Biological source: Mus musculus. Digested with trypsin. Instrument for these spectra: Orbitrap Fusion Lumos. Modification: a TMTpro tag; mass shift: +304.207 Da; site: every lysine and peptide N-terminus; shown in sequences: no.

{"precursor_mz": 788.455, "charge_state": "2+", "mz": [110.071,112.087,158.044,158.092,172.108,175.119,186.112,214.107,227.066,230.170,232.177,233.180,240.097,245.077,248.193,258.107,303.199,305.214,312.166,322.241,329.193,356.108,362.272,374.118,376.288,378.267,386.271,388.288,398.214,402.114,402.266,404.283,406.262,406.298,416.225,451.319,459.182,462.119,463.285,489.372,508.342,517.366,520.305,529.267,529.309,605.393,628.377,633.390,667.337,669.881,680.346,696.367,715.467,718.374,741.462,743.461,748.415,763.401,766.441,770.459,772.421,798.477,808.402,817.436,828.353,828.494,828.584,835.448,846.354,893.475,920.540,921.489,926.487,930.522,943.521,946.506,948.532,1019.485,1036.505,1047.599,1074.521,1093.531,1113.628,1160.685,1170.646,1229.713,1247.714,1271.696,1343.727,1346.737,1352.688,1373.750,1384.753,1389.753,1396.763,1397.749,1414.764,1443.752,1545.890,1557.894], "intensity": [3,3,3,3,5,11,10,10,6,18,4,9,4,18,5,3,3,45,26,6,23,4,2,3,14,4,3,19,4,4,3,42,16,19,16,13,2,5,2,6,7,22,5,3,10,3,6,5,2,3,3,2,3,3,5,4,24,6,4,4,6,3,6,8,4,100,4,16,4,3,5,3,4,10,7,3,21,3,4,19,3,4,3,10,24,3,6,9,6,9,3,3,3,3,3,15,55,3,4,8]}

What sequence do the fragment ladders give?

The precursor ion at m/z 788.455 carries charge 2+, so its neutral mass is 1574.895 Da.

Reading the y ions from the C-terminus, with water plus a proton (19.018) as the start:
y1 175.119: +156.101 = R
y3 329.193: +154.074 = maybe G + P; order not shown
y4 416.225: +87.032 = S
y5 529.309: +113.084 = L/I
y6 628.377: +99.068 = V
y7 741.462: +113.085 = L/I
y8 828.494: +87.032 = S
y9 943.521: +115.027 = D
y11 1113.628: +170.107 = maybe A + V, or G + L/I; order not shown
y12 1170.646: +57.018 = G
Interval from the last y ion to the full peptide (MH+): 405.26 = T with the terminal +304.21

We read the b series from the N-terminus, starting from a proton (1.007):
b1 406.262: +405.255 = T with the terminal +304.21
b2 463.285: +57.023 = G
b3 520.305: +57.020 = G
b4 633.390: +113.085 = L/I
b5 748.415: +115.025 = D
b6 835.448: +87.033 = S
b7 948.532: +113.084 = L/I
b8 1047.599: +99.067 = V
b9 1160.685: +113.086 = L/I
b10 1247.714: +87.029 = S
Delta mass, final b ion to full peptide (MH+ minus water): 310.18 = a gap, left open

Result: TGGLDSLVLS[154.074]R, incomplete where a mass is shown. Leu and Ile weigh the same, so both are written L.

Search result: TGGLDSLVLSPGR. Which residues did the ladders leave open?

154.074: PG, 154.074 by calculation
The peptide's calculated mass is 1574.895 Da.

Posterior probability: 0.99
Peak identities:
112.09 immonium R-NH3
158.09 y1-NH3
175.12 y1
305.21 tag ion
312.17 y3-NH3
329.19 y3
378.27 a1
398.21 y4-H2O
406.26 b1
416.23 y4
463.29 b2
520.31 b3
529.31 y5
605.39 a4
628.38 y6
633.39 b4
741.46 y7
748.42 b5
817.44 b6-H2O
828.49 y8
835.45 b6
920.54 a7
926.49 y9-NH3
930.52 b7-H2O
943.52 y9
948.53 b7
1047.60 b8
1113.63 y11
1160.69 b9
1170.65 y12
1229.71 b10-H2O
1247.71 b10